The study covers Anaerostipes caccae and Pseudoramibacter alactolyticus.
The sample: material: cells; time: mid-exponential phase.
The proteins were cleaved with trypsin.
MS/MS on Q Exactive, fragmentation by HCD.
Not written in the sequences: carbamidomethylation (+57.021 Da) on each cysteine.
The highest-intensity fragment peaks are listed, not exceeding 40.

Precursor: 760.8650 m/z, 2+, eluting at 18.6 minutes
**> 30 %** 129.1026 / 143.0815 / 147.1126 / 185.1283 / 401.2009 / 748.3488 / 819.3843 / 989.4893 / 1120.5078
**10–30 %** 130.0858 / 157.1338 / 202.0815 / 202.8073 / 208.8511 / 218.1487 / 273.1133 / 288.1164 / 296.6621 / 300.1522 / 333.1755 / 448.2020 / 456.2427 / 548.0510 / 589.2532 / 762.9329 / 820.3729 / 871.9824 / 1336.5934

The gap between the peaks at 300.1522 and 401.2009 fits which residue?
Gap of 101.0487 observed, consistent with residue mass 101.0477 for threonine (T).

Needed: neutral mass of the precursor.
By the relation M = (m/z − 1.00728) × 2, M is 1519.715 Da.

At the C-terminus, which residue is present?
Lysine, K.

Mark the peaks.
y1 147.1126
y3 333.1755
y4 448.2020
y7 748.3488
y8 819.3843
y10 989.4893
y13 1336.5934
b2 185.1283
b3 300.1522
b4 401.2009
y1-H2O 129.1026
y1-NH3 130.0858
a2 157.1338
internal-ADT 288.1164

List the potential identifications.
IADTMGLAGKDDGEK
Certainty: 99%
Not ruled out: none